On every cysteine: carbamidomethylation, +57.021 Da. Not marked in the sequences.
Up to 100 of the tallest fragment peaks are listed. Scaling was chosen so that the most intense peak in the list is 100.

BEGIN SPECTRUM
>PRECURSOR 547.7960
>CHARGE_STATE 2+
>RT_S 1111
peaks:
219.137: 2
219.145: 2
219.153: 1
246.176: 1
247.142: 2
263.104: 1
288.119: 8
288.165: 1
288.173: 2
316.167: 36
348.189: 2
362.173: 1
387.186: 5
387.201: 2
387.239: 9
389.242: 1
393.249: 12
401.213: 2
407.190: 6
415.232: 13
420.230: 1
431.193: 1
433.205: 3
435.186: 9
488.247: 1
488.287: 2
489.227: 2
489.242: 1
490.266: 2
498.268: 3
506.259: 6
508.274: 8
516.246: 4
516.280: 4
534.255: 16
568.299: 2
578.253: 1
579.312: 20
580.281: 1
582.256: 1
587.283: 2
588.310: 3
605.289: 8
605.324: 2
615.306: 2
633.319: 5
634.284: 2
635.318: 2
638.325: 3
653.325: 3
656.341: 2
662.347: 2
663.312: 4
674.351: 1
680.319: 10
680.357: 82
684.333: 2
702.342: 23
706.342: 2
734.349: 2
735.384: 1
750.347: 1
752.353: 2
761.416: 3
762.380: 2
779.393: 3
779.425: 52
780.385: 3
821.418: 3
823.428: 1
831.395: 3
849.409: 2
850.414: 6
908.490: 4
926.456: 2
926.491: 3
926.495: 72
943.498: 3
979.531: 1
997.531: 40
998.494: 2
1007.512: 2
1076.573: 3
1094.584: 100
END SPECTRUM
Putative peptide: PAFVTADFVK
Est. probability: 0.99
Mods: none
Monoisotopic mass: 1093.5808 Da
Cleavages seen: 8 of 9
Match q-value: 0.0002
Protein match: Bifunctional protein FolD (folD, B2UM17)
Protein positions: 213-222
Organism: Akkermansia muciniphila
Precursor neutral mass: 1093.577 Da
Residues the ladder does not order: V9-K10
Fragment matches: int. FV (247.142), int. DF (263.104), int. TAD (288.119), a3+ (288.173), b3+ (316.167), int. FVT (348.189), int. VTAD (387.186), a4+ (387.239), y3+ (393.249), b4+ (415.232), int. ADFV (433.205), int. TADF (435.186), a5+ (488.287), y4-H2O+ (490.266), b5-H2O+ (498.268), y4+ (508.274), b5+ (516.280), y5+ (579.312), y6-H2O+ (662.347), a7+ (674.351), y6+ (680.357), b7-H2O+ (684.333), b7+ (702.342), y7-H2O+ (761.416), y7+ (779.425), a8+ (821.418), b8-H2O+ (831.395), b8+ (849.409), y8-H2O+ (908.490), y8+ (926.495), y9+ (997.531), prec+ (1094.584)

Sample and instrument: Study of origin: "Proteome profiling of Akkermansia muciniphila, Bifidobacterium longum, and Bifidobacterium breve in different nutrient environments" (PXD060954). This one is from Akkermansia muciniphila ATCC BAA-835. Recorded for this sample: strain: ATCC BAA-835; treatment: monoculture; medium: BHI base medium; material: cell pellet; time: 24 h. For digestion, trypsin was used. Mass spectrometer used: timsTOF Pro.